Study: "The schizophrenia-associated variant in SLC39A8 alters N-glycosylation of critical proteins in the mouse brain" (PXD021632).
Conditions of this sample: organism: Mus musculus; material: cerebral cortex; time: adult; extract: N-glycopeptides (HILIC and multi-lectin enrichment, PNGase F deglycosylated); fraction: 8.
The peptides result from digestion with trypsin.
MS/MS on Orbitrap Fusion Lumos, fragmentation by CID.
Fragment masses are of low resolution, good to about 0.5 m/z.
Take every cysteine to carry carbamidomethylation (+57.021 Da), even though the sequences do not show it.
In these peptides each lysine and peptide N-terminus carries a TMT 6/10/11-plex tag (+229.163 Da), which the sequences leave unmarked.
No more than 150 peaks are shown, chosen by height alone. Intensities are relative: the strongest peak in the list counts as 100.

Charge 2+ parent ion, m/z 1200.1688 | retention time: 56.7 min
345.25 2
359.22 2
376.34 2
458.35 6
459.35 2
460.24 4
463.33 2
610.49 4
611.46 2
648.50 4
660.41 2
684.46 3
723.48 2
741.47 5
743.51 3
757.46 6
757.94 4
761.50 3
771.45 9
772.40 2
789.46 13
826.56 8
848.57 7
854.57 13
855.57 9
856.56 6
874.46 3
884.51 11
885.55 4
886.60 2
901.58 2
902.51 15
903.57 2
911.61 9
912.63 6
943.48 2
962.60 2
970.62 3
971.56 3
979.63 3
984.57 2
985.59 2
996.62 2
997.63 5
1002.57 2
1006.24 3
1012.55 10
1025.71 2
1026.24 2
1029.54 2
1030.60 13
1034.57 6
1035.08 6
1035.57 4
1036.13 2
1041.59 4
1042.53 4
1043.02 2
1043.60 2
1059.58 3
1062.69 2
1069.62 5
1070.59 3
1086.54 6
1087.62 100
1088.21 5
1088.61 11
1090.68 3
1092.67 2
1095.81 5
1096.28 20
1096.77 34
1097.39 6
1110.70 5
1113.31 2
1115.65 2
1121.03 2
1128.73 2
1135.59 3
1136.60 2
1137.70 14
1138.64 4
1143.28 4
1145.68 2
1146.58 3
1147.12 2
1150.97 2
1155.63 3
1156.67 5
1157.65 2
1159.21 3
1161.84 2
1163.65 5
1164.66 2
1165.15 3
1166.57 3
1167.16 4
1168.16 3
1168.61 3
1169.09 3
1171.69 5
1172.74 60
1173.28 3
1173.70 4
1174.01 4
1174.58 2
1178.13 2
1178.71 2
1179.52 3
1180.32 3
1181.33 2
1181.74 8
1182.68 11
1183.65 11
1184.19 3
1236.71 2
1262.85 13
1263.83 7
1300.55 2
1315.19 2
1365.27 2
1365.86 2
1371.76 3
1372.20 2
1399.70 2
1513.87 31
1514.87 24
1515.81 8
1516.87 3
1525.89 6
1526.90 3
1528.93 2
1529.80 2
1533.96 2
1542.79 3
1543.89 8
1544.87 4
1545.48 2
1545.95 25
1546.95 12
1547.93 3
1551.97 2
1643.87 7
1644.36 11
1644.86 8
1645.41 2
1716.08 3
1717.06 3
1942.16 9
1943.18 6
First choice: EVPEGLPAN(deam)VTTLSLSANK - very likely, 85%; else none of these - long shot, 15%
Modified residues: deamidation on N9
Chemical formula: C100[13C]8H181N23[15N]2O35
Calculated monoisotopic mass: 2398.3361 Da
Error: -5.4 ppm
Intensity explained: 19%
Backbone bonds with an ion: 11 of 18
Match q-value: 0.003
Observed mass: 2398.323 Da
Residues the ladder does not order: E1-V2, P3-E4, P7-N9, T12-L13, S16-N18
Annotated peaks: 376.34 y1 | 458.35 b2 | 459.35 b2 13C | 648.50 y4 | 684.46 b4 | 723.48 b5-H2O | 741.47 b5 | 743.51 y5-H2O | 761.50 y5 | 826.56 a6 | 848.57 y6 | 854.57 b6 | 1062.69 y8 | 1137.70 b9 | 1138.64 b9 13C | 1145.68 y9-H2O | 1236.71 b10 | 1262.85 y10 | 1263.83 y10 13C | 1528.93 y13-NH3 | 1529.80 y13-NH3 13C | 1533.96 b13-H2O | 1545.95 y13 | 1546.95 y13 13C | 1551.97 b13 | 1716.08 y15 | 1717.06 y15 13C | 1942.16 y17 | 1943.18 y17 13C